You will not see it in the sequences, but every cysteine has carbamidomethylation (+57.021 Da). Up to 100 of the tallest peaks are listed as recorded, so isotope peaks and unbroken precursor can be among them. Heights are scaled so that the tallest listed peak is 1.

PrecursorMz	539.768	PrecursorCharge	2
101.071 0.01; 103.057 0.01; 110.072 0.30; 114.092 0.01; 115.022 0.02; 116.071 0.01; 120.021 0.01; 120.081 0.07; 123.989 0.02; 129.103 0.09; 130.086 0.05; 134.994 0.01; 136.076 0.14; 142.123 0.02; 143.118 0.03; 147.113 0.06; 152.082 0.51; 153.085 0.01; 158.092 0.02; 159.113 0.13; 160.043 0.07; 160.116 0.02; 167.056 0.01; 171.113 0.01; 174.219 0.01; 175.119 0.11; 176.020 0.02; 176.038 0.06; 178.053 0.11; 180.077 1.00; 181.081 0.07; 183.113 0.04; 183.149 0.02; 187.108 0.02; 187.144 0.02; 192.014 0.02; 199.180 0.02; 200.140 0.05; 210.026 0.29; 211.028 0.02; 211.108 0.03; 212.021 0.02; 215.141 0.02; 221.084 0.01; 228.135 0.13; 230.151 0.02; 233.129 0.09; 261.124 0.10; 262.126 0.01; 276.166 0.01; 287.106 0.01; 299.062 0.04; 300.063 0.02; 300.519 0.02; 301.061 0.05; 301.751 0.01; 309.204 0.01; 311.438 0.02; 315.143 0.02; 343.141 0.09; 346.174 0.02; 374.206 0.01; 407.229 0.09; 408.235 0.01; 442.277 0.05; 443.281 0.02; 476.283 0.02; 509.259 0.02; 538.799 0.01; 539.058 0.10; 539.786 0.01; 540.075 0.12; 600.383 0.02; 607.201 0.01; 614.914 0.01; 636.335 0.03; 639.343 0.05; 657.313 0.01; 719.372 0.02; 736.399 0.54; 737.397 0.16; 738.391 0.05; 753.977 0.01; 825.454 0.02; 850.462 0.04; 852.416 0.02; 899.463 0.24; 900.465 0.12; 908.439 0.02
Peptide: [Acetyl]-HYPYISTR
Reliability: confident, 99%
Mods: acetylation on the N-terminus
Elemental formula: C50H71N13O14
Intensity explained: 60%
Neutral mass: 1077.521 Da
Order not shown by the fragments: I5-S6
Ion assignments: 175.12 is y1, 276.17 is y2, 476.28 is y4, 639.34 is y5, 736.40 is y6, 899.46 is y7, 180.08 is b1, 343.14 is b2, 158.09 is y1-NH3, 346.17 is y3-NH3, 719.37 is y6-NH3, 152.08 is a1, 315.14 is a2, 233.13 is YP-CO internal, 261.12 is YP internal, 374.21 is PYI internal, 110.07 is immonium H, 136.08 is immonium Y, 153.09 is a1 M+1, 181.08 is b1 M+1, 262.13 is YP internal M+1, 737.40 is y6 M+1, 900.47 is y7 M+1

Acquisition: The sample is from Homo sapiens. The sample: run type: fraction series; material: post-mortem brain tissue; clinical group: dementia; fraction: ERLIC fraction 03. The peptides result from digestion with trypsin. Peptide fragmentation: HCD.